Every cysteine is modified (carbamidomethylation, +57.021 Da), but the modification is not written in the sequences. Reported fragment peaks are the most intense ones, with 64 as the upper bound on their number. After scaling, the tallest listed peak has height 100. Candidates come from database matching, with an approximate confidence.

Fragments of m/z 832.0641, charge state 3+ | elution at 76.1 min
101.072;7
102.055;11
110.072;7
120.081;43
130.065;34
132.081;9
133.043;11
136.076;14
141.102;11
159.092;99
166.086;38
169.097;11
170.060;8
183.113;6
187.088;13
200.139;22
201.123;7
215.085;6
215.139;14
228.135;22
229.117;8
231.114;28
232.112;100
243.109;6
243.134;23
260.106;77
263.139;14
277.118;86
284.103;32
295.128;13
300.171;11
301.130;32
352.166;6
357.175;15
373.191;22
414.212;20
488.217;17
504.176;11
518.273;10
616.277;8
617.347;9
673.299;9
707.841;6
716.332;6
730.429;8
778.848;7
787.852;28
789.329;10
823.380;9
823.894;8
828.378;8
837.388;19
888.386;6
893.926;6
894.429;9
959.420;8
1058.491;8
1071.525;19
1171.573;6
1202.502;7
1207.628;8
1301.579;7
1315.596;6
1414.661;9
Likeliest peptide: CVLDQGIERPSM(ox)GDVLWNLEF [95%]
Modifications: oxidation on M12; Precursor mass error: +1.5 ppm; Explained intensity: 71%; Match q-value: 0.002; Measured neutral mass: 2493.170 Da; Termini: one end was not made by the enzyme
Fragment matches: 166.086 = y1, 295.128 = y2, 260.106 = b2, 373.191 = b3, 488.217 = b4, 616.277 = b5, 673.299 = b6, 1071.525 = b9, 787.852 = b14(2+), 837.388 = b15(2+), 893.926 = b16(2+), 277.118 = y2-H2O, 778.848 = b14-H2O(2+), 828.378 = b15-H2O(2+), 133.043 = a1, 232.112 = a2, 200.139 = int(NL-CO), 201.123 = int(LD-CO), 215.139 = int(IE-CO), 228.135 = int(NL), 229.117 = int(LD), 243.134 = int(IE), 300.171 = int(LW), 301.130 = int(WN), 357.175 = int(LDQ), 414.212 = int(LWN), 504.176 = int(PSM(ox)GD), 101.072 = immonium Q, 102.055 = immonium E, 120.081 = immonium F, 159.092 = immonium W, 894.429 = b16(2+) 13C

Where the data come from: The sample was sourced from Arabidopsis thaliana. Sample details: material: immunoprecipitated protein; extract: immunoprecipitation, tryptic digest. The digesting enzyme was trypsin. Measured on Q Exactive HF (HCD).